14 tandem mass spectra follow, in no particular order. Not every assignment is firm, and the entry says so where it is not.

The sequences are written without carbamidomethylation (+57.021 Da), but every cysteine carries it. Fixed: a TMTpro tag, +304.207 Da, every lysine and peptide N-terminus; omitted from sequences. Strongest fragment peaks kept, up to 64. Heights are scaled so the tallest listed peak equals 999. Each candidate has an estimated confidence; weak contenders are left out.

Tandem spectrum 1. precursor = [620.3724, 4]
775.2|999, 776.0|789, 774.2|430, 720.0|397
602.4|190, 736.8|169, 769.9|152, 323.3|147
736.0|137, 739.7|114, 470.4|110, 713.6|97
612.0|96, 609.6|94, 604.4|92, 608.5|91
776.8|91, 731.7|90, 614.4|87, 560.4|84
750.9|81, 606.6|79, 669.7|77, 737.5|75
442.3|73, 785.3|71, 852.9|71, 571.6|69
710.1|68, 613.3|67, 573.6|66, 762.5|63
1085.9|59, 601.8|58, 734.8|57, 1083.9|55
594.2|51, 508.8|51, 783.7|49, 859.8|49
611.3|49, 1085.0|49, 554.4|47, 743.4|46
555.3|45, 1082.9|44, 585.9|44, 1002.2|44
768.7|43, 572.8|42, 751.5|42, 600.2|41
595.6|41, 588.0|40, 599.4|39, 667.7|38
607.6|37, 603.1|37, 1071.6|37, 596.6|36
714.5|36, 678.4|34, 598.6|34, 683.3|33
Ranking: no confident match
Observed mass: 2477.460 Da

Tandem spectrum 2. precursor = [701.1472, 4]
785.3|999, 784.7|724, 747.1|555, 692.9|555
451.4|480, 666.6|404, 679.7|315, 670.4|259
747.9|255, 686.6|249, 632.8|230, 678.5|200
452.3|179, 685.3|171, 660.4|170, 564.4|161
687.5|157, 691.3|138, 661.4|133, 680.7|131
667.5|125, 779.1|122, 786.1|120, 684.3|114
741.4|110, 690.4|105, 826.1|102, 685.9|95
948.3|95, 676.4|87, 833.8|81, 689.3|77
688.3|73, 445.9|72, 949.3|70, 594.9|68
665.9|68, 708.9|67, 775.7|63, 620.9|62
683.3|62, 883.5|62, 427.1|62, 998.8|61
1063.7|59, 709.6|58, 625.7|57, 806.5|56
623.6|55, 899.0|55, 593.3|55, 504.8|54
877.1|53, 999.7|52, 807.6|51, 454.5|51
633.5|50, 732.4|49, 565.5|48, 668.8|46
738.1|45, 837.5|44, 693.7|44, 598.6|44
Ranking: unidentified
Observed mass: 2800.560 Da

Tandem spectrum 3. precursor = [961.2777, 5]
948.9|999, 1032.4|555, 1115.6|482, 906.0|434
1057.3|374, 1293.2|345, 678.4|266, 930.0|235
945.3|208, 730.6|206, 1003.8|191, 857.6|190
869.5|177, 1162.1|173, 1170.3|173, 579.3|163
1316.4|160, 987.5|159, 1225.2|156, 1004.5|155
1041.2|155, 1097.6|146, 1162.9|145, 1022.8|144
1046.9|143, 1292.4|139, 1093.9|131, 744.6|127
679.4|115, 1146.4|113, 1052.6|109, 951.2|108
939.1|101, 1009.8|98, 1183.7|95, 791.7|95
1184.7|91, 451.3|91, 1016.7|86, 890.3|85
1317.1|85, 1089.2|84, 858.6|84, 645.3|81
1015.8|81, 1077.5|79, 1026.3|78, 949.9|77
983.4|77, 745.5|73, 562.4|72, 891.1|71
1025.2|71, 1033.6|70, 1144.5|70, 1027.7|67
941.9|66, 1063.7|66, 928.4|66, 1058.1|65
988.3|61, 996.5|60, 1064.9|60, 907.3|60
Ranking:
- LGGIVLPNDGQCHLENNMYTM(ox)SHYYDYPSIAHLVQK (prob. 0.45)
- LGGIVLPNDGQCHLENNM(ox)YTMSHYYDYPSIAHLVQK (prob. 0.45)
Taxon: Homo sapiens; Observed mass: 4801.352 Da
What each peak is, taking the likeliest candidate:
- 1115.6: b26(3+)
- 678.4: y3
- 730.6: y10(2+)
- 857.6: b6
- 869.5: y12(2+)
- 579.3: y2
- 1292.4: b31(3+)
- 744.6: b5
- 679.4: y3+i
- 951.2: y13(2+)
- 1183.7: b9
- 451.3: y1
- 858.6: b6+i
- 645.3: b4
- 745.5: b5+i
- 562.4: y2-17
- 928.4: y5

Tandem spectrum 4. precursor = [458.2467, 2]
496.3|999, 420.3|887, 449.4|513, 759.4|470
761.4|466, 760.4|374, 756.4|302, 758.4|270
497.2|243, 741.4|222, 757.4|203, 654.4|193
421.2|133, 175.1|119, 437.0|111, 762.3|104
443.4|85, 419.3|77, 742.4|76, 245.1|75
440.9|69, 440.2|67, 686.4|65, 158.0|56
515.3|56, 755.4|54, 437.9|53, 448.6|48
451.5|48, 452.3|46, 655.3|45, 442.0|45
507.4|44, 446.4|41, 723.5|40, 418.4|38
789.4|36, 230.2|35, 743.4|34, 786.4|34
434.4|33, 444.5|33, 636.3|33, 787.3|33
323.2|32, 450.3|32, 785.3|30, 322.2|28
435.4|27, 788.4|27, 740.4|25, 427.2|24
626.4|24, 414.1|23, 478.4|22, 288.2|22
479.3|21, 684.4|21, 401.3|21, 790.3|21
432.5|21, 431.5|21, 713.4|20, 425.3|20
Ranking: no peptide assigned
Observed mass: 914.479 Da

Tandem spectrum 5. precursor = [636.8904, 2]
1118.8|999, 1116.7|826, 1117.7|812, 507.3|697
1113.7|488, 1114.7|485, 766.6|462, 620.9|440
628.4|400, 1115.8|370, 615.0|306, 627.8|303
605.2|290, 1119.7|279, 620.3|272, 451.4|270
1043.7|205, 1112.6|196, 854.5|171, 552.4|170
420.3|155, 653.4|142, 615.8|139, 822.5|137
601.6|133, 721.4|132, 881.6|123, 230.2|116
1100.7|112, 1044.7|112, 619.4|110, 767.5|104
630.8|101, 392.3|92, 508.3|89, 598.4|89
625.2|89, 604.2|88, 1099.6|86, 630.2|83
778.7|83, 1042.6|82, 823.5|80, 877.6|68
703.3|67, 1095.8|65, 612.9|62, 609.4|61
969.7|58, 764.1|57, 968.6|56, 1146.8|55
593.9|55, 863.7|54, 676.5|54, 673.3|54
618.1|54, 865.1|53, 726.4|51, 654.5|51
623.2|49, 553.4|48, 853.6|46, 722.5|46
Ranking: unidentified
Observed mass: 1271.766 Da

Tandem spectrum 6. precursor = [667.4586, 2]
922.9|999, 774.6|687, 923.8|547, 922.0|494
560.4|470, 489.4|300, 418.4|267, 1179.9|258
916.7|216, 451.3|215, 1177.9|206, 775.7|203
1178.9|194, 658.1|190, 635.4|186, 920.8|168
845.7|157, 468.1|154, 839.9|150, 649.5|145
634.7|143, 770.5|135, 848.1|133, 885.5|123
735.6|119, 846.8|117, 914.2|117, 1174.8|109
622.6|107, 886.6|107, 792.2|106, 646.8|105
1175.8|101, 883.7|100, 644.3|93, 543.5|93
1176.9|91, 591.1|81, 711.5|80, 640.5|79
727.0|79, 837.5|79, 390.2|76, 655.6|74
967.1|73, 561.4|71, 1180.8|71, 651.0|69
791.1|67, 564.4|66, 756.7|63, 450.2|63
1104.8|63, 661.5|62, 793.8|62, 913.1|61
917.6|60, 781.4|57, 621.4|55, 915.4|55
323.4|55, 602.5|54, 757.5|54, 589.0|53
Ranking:
- LAAPLLK (prob. 0.70)
- something else (prob. 0.30)
Observed mass: 1332.903 Da
What each peak is:
- 774.6: y4
- 560.4: b3
- 489.4: b2
- 418.4: b1
- 916.7: y6
- 451.3: y1
- 775.7: y4+i
- 845.7: y5
- 770.5: b5
- 883.7: b6
- 561.4: b3+i
- 564.4: y2
- 917.6: y6+i

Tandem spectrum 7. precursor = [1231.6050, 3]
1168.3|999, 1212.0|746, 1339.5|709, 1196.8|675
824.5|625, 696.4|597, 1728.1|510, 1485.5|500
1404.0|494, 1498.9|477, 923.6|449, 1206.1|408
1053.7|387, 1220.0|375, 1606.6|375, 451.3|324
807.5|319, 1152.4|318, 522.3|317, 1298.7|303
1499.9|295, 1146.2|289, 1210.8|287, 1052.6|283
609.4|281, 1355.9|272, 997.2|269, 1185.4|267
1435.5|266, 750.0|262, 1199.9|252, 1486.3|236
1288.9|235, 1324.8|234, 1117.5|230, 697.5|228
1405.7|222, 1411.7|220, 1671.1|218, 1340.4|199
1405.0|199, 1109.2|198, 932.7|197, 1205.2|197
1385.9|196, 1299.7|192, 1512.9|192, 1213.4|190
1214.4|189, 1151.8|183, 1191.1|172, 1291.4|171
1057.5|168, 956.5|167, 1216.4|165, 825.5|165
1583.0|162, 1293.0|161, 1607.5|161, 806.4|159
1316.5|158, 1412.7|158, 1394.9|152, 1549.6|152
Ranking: unassigned
Observed mass: 3691.793 Da

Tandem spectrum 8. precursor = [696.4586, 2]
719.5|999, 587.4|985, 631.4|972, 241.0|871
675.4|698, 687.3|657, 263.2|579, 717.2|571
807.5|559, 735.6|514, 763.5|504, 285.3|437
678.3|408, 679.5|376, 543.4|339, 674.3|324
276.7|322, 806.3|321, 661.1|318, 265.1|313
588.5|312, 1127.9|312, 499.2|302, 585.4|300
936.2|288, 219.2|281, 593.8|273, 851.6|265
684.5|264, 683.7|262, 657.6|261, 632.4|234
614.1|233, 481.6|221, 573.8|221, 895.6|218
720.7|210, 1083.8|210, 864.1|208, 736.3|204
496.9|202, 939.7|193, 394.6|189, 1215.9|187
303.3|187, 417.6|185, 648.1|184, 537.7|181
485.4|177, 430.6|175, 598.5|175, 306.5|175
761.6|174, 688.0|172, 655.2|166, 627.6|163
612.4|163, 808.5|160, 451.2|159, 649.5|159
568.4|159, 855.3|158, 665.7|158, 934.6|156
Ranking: no confident match
Observed mass: 1390.903 Da

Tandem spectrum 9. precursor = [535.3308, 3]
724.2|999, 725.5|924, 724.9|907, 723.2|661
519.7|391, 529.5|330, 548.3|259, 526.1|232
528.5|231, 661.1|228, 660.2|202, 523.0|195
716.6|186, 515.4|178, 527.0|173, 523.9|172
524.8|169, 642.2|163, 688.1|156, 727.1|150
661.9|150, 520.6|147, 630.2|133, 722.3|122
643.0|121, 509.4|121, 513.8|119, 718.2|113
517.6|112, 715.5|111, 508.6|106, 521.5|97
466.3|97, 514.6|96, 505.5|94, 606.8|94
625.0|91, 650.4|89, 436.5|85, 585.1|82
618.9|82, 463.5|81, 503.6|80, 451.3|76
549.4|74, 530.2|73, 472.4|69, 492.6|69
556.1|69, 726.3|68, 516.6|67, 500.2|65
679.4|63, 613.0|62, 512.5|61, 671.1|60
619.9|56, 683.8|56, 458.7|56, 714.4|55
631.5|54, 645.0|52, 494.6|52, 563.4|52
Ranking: no reliable match
Observed mass: 1602.971 Da

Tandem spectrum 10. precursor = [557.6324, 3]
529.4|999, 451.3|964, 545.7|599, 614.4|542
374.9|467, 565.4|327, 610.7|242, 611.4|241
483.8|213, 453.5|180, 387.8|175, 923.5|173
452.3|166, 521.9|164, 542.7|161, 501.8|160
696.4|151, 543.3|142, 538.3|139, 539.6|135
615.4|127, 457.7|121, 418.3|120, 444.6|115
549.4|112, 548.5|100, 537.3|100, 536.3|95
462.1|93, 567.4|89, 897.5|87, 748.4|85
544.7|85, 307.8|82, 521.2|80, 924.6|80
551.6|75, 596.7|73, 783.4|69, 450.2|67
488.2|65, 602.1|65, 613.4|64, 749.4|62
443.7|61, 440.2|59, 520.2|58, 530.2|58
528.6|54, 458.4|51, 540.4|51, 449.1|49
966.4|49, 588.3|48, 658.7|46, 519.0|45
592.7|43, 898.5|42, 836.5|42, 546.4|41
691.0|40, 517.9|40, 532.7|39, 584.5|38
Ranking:
- LMFSNCYK (prob. 0.95)
Mods: only the fixed ones; Calculated monoisotopic mass: 1669.8817 Da; Observed mass: 1669.875 Da
What each peak is:
- 529.4: b6(2+)
- 451.3: y1
- 614.4: y2
- 610.7: b7(2+)
- 387.8: y3(2+)
- 452.3: y1+i
- 696.4: b3
- 615.4: y2+i
- 418.3: b1
- 444.6: y4(2+)
- 549.4: b2
- 897.5: b5
- 307.8: y2(2+)
- 783.4: b4
- 520.2: b6-18(2+)
- 898.5: b5+i

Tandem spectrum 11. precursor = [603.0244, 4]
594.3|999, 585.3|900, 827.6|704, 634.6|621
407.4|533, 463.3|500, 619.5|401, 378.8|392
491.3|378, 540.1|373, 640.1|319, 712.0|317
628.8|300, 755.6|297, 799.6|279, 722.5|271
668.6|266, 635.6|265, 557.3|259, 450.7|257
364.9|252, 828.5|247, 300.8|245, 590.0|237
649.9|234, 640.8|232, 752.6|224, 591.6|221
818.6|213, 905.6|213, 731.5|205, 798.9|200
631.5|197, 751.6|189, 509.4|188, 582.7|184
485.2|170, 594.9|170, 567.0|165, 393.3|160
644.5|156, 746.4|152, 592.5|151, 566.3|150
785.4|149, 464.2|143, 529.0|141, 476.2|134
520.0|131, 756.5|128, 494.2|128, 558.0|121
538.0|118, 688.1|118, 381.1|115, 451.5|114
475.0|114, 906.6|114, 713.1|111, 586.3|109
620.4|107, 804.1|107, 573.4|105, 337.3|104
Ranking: unassigned
Observed mass: 2408.068 Da

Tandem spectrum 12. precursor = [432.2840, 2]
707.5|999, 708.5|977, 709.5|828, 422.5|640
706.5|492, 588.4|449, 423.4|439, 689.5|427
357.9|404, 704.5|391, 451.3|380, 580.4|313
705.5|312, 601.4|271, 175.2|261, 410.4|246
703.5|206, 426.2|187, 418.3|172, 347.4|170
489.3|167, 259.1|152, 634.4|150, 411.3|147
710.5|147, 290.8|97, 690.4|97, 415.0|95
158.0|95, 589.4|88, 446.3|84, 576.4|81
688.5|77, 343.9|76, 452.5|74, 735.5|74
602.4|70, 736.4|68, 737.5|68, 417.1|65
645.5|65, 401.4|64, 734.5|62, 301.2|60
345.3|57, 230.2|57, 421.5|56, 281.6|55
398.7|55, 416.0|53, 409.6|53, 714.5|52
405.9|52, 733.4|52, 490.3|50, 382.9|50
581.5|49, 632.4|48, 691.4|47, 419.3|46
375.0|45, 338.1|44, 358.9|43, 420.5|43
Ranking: none found
Observed mass: 862.553 Da

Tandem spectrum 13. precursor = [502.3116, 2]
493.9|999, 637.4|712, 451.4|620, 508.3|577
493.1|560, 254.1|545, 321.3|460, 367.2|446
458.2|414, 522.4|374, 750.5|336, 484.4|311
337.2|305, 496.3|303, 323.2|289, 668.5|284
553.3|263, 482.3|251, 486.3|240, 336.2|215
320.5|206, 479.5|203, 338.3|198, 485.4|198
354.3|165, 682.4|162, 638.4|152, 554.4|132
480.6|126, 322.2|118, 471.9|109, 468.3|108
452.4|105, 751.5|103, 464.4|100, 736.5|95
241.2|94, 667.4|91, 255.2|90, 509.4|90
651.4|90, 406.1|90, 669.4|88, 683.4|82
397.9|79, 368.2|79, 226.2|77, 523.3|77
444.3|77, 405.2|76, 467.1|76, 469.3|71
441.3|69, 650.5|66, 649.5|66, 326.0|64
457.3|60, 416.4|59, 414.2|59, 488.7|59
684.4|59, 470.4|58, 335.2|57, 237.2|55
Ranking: unknown
Observed mass: 1002.609 Da

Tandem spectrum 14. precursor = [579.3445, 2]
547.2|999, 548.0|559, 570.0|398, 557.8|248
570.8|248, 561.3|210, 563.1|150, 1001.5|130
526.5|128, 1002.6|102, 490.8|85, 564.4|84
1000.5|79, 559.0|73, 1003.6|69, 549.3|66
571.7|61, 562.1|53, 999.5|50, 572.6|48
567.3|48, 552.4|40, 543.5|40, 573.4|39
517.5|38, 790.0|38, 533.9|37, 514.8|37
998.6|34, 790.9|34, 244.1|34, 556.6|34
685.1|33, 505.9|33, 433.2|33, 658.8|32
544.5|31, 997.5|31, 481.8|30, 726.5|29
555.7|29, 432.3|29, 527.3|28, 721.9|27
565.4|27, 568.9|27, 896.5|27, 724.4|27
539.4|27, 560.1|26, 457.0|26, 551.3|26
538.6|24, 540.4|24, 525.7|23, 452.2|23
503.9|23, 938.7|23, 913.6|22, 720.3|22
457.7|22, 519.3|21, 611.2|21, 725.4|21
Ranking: none found
Observed mass: 1156.674 Da

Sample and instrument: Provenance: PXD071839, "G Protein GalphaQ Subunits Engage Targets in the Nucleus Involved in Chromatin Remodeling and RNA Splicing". The sample was sourced from Homo sapiens. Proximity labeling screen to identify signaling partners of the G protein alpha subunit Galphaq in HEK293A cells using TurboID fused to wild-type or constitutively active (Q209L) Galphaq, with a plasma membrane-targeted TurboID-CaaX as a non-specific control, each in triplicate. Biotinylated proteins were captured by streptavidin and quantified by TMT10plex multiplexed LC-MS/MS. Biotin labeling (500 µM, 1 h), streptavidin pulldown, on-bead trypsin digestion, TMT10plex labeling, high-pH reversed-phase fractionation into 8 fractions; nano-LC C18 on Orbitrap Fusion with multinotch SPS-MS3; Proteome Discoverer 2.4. Experimental condition: strain: HEK293A; material: cells; extract: streptavidin pulldown of biotinylated proteins; multiplexed conditions: Galphaq(Q209L)-TurboID, Galphaq(wild type)-TurboID, TurboID-CaaX control. For digestion, trypsin was used. The spectra come from Orbitrap Fusion, and fragmentation was by CID. Low-resolution MS/MS; allow 0.5 m/z on fragment masses.